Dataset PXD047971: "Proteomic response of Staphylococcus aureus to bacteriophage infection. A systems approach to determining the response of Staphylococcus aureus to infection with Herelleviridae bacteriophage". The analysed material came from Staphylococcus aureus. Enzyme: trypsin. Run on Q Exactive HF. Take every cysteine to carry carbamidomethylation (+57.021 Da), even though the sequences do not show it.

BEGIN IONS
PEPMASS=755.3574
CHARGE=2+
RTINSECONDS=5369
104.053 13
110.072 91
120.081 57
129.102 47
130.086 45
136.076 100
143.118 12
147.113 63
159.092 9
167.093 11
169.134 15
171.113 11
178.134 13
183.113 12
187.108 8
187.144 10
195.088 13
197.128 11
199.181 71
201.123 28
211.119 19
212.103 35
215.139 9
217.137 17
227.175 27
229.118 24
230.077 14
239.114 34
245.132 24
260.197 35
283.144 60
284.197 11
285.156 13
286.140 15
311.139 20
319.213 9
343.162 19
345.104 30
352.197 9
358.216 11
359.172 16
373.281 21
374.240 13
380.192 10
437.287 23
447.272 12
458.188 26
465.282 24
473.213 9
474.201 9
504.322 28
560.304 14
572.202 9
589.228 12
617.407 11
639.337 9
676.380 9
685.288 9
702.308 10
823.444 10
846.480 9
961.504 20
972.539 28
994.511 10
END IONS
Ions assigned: -
ID: no peptide assigned
Measured neutral mass: 1508.700 Da